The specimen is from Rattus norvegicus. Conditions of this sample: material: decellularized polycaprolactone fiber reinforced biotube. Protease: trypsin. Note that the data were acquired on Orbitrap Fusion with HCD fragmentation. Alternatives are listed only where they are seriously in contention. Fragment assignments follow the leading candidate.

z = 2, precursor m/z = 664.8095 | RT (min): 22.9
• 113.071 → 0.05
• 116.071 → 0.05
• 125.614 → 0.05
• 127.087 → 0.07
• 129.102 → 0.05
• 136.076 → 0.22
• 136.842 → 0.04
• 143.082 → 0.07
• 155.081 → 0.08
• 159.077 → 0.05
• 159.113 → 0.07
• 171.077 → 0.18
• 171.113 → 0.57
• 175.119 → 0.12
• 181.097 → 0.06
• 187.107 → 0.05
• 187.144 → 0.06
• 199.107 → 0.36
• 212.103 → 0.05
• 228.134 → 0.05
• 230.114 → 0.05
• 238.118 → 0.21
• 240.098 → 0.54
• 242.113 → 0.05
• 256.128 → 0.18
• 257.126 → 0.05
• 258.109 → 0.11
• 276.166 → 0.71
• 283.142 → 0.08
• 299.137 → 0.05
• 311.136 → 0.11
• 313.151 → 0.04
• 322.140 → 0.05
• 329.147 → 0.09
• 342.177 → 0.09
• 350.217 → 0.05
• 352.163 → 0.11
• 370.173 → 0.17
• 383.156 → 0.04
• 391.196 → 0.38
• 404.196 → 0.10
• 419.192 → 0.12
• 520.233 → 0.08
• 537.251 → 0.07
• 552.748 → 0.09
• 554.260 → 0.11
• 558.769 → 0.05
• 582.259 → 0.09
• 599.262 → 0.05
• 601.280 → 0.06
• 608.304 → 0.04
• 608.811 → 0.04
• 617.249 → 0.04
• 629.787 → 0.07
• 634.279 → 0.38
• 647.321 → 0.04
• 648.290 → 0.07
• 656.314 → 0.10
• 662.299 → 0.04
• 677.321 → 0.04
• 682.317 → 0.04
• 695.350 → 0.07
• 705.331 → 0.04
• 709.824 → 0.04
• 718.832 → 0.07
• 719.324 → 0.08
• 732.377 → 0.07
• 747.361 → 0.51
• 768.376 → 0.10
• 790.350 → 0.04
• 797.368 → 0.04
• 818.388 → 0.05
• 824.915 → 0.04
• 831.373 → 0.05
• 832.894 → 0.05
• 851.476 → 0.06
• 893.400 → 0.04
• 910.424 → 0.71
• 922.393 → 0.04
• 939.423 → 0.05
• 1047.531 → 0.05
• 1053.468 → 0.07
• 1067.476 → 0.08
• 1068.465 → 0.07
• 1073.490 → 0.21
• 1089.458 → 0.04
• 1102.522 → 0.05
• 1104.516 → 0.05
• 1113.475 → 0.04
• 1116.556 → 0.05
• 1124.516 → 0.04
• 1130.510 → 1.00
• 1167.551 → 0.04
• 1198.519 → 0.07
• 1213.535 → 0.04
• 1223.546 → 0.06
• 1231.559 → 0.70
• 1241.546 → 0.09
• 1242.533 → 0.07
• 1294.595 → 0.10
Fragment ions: 175.119 y1+ +R, 276.166 y2+ +T, 391.196 y3+ +D, 520.233 y4+ +E, 634.279 y5+ +N, 747.361 y6+ +L, 910.424 y7+ +Y, 1073.490 y8+ +Y, 537.251 y8++, 1130.510 y9+ +G, 1231.559 y10+ +T, 199.107 b2+ +PT, 256.128 b3+ +G, 419.192 b4+ +Y, 582.259 b5+ +Y, 617.249 y5-NH3+, 893.400 y7-NH3+, 1113.475 y9-NH3+, 1213.535 y10-H2O+, 181.097 b2-H2O+, 238.118 b3-H2O+, 677.321 b6-H2O+, 171.113 a2+, 228.134 a3+, 554.260 a5+, 159.077 TG internal, 322.140 TGY internal, 136.076 immonium Y
Best hit: PTGYYLNEDTR 0.99
Mass error: +0.0 ppm
Matched intensity: 58%
Cleavages seen: 10 of 10
Protein: Fibrillin-1 (Fbn1, A6HPX0)
Protein positions: 1635-1645
Residues the ladder does not order: none